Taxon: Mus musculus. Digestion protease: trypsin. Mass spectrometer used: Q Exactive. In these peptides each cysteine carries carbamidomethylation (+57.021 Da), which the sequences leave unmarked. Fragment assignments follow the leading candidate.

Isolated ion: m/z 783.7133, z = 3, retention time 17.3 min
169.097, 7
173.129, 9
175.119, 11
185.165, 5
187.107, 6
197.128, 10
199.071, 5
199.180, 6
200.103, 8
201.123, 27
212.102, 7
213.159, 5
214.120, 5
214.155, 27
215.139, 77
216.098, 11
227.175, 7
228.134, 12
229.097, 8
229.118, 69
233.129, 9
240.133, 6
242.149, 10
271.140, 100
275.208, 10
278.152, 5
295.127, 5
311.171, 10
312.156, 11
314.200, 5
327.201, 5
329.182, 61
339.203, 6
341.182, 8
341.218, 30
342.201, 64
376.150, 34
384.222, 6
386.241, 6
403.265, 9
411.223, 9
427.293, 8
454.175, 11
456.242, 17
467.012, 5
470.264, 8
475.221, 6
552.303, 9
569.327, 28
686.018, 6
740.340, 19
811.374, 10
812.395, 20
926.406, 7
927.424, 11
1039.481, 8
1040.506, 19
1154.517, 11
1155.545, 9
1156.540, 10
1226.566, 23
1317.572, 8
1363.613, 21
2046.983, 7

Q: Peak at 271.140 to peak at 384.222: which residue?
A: A gap of 113.082 fits leucine or isoleucine (L/I), residue mass 113.084.

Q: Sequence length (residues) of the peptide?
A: The peptide has 20 residues.

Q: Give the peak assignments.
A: b(3) at 271.14, y(2) at 275.21, internal-QLP at 339.20, internal-PYD at 376.15, b(4) at 384.22, y(3)-NH3 at 386.24, y(3) at 403.27, internal-PYDV at 475.22, internal-PYDVQH at 740.34, y(6) at 812.40, y(15)-NH3++ at 926.41, y(7) at 927.42, y(8) at 1040.51, y(9) at 1155.55, y(9) M+1 at 1156.54, y(10) at 1226.57, y(11) at 1363.61

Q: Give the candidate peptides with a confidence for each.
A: AAQLPYDVQHADIDYMDQKK
Assignment confidence: 0.99